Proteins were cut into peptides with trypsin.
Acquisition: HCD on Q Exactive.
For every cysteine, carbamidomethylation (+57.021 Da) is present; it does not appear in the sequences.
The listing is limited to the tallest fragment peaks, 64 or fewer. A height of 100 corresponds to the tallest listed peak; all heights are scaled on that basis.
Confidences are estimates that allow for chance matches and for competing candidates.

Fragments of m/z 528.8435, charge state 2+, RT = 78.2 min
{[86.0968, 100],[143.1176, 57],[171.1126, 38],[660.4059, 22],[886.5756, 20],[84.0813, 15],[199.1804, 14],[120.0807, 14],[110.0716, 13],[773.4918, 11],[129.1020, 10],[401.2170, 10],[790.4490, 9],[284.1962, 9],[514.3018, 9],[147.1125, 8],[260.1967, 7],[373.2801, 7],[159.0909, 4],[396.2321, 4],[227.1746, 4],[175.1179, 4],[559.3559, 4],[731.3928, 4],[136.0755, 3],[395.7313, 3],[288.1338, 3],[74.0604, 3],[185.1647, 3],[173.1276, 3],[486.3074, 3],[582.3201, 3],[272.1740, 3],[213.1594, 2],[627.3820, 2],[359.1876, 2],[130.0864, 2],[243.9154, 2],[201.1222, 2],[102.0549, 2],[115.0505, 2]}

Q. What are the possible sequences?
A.
- AVLITWIIK, very strong, 99%

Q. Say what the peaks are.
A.
147.1125  y1
260.1967  y2
373.2801  y3
559.3559  y4
660.4059  y5
773.4918  y6
886.5756  y7
171.1126  b2
284.1962  b3
129.1020  y1-H2O
130.0864  y1-NH3
143.1176  a2
185.1647  VL-CO internal
199.1804  LI-CO internal
213.1594  VL internal
227.1746  LI internal
288.1338  TW internal
401.2170  ITW internal
514.3018  LITW internal
74.0604  imm(T)
84.0813  imm(K-NH3)
86.0968  imm(L/I)
159.0909  imm(W)

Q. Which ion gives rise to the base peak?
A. The signal at m/z 86.0968 corresponds to imm(L/I), namely the immonium ion of leucine or isoleucine.